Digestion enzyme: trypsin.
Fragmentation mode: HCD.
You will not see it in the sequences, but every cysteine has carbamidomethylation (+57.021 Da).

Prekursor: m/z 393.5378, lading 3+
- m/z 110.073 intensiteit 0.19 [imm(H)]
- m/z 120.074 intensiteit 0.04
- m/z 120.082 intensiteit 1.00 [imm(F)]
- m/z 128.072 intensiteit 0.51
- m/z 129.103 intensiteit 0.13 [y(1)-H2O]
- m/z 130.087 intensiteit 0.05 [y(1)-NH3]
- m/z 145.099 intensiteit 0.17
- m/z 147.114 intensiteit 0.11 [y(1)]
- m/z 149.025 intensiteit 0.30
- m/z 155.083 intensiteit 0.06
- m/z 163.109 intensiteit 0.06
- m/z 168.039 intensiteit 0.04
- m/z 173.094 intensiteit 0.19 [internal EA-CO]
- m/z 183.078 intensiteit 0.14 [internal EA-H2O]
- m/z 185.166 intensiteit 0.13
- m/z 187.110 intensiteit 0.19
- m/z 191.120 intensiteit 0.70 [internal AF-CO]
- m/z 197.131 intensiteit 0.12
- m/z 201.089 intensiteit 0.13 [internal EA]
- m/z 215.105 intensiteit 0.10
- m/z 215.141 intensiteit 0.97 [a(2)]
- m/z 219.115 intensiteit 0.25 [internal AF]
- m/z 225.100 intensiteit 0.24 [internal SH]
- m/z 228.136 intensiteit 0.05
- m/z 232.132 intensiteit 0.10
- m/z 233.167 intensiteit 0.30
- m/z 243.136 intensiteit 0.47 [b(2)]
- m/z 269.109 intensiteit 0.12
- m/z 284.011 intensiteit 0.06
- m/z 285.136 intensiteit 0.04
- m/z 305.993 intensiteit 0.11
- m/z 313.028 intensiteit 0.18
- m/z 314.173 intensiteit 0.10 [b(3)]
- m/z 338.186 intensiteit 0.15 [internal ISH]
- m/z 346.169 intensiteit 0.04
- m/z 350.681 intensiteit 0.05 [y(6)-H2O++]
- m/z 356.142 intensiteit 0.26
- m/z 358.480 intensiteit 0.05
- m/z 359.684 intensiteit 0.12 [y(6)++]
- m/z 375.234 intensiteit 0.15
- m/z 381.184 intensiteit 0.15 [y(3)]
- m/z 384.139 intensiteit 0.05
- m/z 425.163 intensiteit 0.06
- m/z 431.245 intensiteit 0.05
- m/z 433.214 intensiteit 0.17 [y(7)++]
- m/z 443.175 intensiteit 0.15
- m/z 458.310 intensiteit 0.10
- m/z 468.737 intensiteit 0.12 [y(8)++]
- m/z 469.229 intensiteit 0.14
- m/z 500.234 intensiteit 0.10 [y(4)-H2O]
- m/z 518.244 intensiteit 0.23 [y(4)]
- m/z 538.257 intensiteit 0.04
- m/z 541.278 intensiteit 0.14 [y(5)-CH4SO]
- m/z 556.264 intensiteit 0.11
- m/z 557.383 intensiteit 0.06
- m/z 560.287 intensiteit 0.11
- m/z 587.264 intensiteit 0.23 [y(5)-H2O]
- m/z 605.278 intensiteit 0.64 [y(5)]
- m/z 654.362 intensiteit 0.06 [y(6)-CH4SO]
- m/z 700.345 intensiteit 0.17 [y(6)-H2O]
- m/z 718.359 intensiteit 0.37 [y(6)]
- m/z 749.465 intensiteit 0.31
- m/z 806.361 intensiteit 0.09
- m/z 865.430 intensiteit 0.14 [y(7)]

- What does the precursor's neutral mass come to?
  It comes to 1177.592 Da, via (m/z − 1.00728) × 3.

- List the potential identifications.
  LEAFISHM(ox)SK (0.99)

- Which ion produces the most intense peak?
  The ion at m/z 120.082 is imm(F), corresponding to the immonium ion of phenylalanine.

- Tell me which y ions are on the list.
  y1, y3, y4, y5, y6, y7 and y8.

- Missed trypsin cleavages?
  No site was missed.

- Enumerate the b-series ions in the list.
  b2 and b3.